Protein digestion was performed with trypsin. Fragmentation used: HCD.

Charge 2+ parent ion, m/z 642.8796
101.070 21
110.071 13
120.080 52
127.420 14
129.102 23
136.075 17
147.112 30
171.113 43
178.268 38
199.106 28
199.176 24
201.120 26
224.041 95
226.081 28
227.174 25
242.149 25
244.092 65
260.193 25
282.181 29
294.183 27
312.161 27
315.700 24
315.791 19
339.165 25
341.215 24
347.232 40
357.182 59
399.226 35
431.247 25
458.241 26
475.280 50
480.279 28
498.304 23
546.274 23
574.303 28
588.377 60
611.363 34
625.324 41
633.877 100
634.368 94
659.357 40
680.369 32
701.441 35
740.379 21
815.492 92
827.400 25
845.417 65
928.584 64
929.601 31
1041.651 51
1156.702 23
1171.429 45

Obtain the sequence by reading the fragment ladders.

The 2+ precursor at m/z 642.8796 corresponds to a neutral mass of 1283.745 Da.

From a start of water plus a proton (19.018), the y ions read from the C-terminal end:
y1 147.112: +128.094 = K
y2 260.193: +113.081 = L/I
y3 347.232: +87.039 = S
y4 475.280: +128.048 = Q
y5 588.377: +113.097 = L/I
y7 815.492: +227.115 = a gap that fits L/I + N, or Q + V (order open)
y8 928.584: +113.092 = L/I
y9 1041.651: +113.067 = L/I
Remaining mass between the last y ion and MH+: 243.10 = a gap that fits D + Q, or E + N, or G + W (order open)

b series from the N-terminal end, starting value H+ (1.007):
b2 244.092: +243.085 = a gap that fits D + Q, or E + N, or G + W (order open)
b3 357.182: +113.090 = L/I

Together the steps give <gap 243.085>LL<gap 227.115>LQSLK, with each open stretch written as its mass. Leu and Ile weigh the same, so both are written L.

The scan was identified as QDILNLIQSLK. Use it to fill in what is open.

QD weighs 243.086, for the gap of 243.085.
NL weighs 227.127, for the gap of 227.115.
Whole peptide: calculated 1283.745 Da, measured 1283.745.

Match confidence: secure, 99%
Fragment assignments: a1 (101.070); y1-18 (129.102); y1 (147.112); b2-18 (226.081); internal-IL (227.174); internal-IQ (242.149); b2 (244.092); y2 (260.193); b3-18 (339.165); internal-ILN (341.215); y3 (347.232); b3 (357.182); y4 (475.280); y5 (588.377); p-18^2 (633.877); p-17^2 (634.368); b6-17 (680.369); y7 (815.492); y8 (928.584); y9 (1041.651); y10 (1156.702)